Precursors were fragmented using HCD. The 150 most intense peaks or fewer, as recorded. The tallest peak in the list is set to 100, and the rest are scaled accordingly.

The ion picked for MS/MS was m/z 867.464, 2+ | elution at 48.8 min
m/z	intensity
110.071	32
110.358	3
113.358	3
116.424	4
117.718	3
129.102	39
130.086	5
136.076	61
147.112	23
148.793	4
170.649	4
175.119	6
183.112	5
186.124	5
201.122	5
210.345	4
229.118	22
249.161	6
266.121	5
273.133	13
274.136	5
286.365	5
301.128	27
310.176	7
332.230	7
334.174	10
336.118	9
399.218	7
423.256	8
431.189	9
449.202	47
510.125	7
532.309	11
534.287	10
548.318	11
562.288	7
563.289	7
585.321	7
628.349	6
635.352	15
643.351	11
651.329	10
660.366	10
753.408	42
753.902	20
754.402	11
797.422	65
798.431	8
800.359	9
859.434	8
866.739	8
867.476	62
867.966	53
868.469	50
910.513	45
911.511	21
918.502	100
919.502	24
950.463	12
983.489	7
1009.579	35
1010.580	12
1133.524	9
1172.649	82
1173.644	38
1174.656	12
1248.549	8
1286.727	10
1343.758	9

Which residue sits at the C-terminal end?
The residue is lysine (K).

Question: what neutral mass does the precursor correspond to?
In daltons, 1732.913, from (m/z − 1.00728) × 2.

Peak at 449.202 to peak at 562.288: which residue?
The residue matching the gap of 113.086 is leucine or isoleucine (L/I), residue mass 113.084.

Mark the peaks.
147.112 [y1 +K], 332.230 [y3 +GK], 532.309 [y5 +AE], 660.366 [y6 +Q], 797.422 [y7 +H], 399.218 [y7^2], 910.513 [y8 +I], 1009.579 [y9 +V], 1172.649 [y10 +Y], 753.408 [y13^2 +YGI], 229.118 [b2 +LD], 449.202 [b4 +YG], 562.288 [b5 +I], 129.102 [y1-18], 130.086 [y1-17], 431.189 [b4-18], 201.122 [a2], 186.124 [internal GK], 334.174 [internal YGI], 336.118 [internal DYG], 110.071 [imm H], 136.076 [imm Y], 798.431 [y7+i], 911.511 [y8+i], 1010.580 [y9+i], 1173.644 [y10+i], 1174.656 [y10+2i]

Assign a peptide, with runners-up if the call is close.
LDYGIYVIHQAEGKK 99%

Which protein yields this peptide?
Beta-1,4-galactosyltransferase 4 (B4GALT4, O60513), residues 153 to 167.